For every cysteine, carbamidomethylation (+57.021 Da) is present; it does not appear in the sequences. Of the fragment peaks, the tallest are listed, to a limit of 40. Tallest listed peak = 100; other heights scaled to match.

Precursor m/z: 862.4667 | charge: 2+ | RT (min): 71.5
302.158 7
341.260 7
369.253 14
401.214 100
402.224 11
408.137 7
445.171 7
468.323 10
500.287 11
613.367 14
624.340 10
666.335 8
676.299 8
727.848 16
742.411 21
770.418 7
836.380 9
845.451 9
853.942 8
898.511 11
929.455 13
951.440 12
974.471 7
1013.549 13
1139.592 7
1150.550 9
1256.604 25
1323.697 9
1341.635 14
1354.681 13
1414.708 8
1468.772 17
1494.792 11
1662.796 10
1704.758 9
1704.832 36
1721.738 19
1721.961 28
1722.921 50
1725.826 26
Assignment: LAALVDENGVELVPER [0.99]
Molecular formula: C75H126N20O26
Bonds covered: 9 of 15
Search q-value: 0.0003
Measured neutral mass: 1722.919 Da
Residues whose order the peaks leave open: L1-A2, D6-N8, G9-V10, P14-R16
Fragment ions:
b4	369.253
y3	401.214
b5	468.323
y4	500.287
y5	613.367
y6	742.411
y14(2+)	770.418
p-NH3(2+)	853.942
y8	898.511
y11	1256.604
b13	1323.697
y13	1468.772

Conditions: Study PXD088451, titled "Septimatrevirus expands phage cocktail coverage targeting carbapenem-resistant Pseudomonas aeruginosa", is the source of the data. The peptides come from proteins digested with trypsin. The instrument in this experiment was timsTOF HT.